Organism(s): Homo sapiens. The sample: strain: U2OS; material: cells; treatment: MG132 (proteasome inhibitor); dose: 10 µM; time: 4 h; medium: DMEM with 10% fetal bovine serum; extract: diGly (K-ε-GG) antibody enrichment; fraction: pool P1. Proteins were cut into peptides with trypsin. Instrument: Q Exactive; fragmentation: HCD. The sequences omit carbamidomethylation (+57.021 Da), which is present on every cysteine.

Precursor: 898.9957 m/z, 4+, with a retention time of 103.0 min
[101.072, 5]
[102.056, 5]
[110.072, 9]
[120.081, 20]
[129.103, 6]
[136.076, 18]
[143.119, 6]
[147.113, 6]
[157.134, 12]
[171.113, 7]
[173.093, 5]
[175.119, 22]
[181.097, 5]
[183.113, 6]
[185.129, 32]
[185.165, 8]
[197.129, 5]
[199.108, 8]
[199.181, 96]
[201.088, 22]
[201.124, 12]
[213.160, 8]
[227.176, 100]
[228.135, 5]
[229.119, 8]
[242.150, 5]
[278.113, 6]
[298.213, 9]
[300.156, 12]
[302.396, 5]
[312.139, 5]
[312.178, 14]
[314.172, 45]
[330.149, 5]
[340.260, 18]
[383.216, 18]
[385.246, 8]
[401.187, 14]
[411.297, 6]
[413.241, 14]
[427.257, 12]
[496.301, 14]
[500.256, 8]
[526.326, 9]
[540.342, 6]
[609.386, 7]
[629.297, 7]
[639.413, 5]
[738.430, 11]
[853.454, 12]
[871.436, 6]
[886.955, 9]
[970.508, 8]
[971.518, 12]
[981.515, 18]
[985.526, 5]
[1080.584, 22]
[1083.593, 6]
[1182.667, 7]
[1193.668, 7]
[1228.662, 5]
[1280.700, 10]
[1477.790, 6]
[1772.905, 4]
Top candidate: ILLAEVPTMAVEK[GG]VLVYNNTSIVQDEILAHR [very strong]
Modifications: a diglycine remnant of ubiquitin on K13
Chemical formula: C160H266N42O49S
Monoisotopic mass: 3591.9335 Da
Mass error: +5.6 ppm
Explained intensity: 88%
Bond coverage: 17 of 30
From protein: DNA-directed RNA polymerases I and III subunit RPAC1 (POLR1C, O15160)
Position in protein: 79-109
Organism: Homo sapiens
Order taken from the database: P7-V16, Y17-T20
Explained peaks: 101.07 [Q immonium]; 102.06 [E immonium]; 110.07 [H immonium]; 136.08 [Y immonium]; 143.12 [AV-CO internal]; 157.13 [LA-CO internal]; 171.11 [AV internal]; 173.09 [AE-CO internal]; 175.12 [y1]; 181.10 [PT-H2O internal]; 183.11 [SI-H2O internal]; 185.13 [LA internal]; 185.17 [VL-CO internal]; 197.13 [VP internal]; 199.11 [PT internal]; 199.18 [a2]; 201.09 [AE internal]; 201.12 [SI internal]; 213.16 [VL internal]; 227.18 [b2]; 228.14 [VQ internal]; 229.12 [EV internal]; 278.11 [YN internal]; 298.21 [LLA internal]; 300.16 [AEV internal]; 312.14 [PTM-H2O internal]; 312.18 [y2]; 314.17 [LAE internal]; 330.15 [PTM internal]; 340.26 [b3]; 383.22 [y3]; 401.19 [PTMA internal]; 411.30 [b4]; 413.24 [LAEV internal]; 427.26 [LLAE internal]; 496.30 [y4]; 500.26 [PTMAV internal]; 540.34 [b5]; 609.39 [y5]; 629.30 [PTMAVE internal]; 639.41 [b6]; 738.43 [y6]; 853.45 [y7]; 886.96 [y15²⁺]; 981.52 [y8]; 985.53 [y25³⁺]; 1080.58 [y9]; 1193.67 [y10]; 1280.70 [y11]; 1477.79 [y25²⁺]; 1772.91 [y15]